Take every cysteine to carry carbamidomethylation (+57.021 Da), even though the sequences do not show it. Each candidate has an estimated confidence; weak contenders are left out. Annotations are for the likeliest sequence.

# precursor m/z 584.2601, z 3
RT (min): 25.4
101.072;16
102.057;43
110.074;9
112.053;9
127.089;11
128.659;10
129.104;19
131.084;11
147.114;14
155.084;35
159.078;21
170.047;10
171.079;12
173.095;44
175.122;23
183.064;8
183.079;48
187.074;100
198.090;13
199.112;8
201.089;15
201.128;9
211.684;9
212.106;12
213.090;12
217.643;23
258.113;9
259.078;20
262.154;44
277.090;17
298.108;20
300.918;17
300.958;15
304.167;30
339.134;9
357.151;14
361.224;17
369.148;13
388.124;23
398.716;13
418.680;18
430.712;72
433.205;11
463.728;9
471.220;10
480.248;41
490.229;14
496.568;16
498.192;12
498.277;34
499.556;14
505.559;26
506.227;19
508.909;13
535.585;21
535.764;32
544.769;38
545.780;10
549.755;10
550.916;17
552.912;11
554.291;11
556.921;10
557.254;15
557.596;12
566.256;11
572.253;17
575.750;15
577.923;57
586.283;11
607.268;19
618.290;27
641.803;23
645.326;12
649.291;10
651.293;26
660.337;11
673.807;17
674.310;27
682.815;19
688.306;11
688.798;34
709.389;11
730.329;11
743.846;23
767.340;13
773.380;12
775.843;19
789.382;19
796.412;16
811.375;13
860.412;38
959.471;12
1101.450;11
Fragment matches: 175.122 = y1, 262.154 = y2, 361.224 = y3, 498.277 = y4, 645.326 = y5, 773.380 = y6, 860.412 = y7, 430.712 = y7^2+, 959.471 = y8, 480.248 = y8^2+, 544.769 = y9^2+, 618.290 = y10^2+, 682.815 = y11^2+, 775.843 = y13^2+, 811.375 = y14^2+, 201.089 = b2, 258.113 = b3, 796.412 = y7-CH4SO, 535.764 = y9-H2O^2+, 673.807 = y11-H2O^2+, 743.846 = y13-CH4SO^2+, 767.340 = y13-NH3^2+, 183.079 = b2-H2O, 369.148 = b4-H2O, 498.192 = b5-H2O, 102.057 = a1, 173.095 = a2, 101.072 = immonium Q, 110.074 = immonium H, 674.310 = y11-H2O^2+ 13C
Best candidate: EAGEEM[+15.9949]EVSQM[+15.9949]HVSR (99%)
Calculated mass: 1749.7298 Da
Precursor error: +16.4 ppm
Bonds covered: 14 of 14
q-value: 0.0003
From protein: RNA polymerase sigma factor SigB (sigB, A0A1D2KBV1)
Position in protein: 227-241
Organism: Brochothrix thermosphacta
Neutral mass: 1749.758 Da

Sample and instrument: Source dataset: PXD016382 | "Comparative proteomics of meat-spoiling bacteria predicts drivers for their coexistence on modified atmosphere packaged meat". Conditions of this sample: material: bacterial cells; medium: meat simulation medium; time: exponential growth phase. The digesting enzyme was trypsin. Instrument: Q Exactive HF-X (fragmentation by HCD).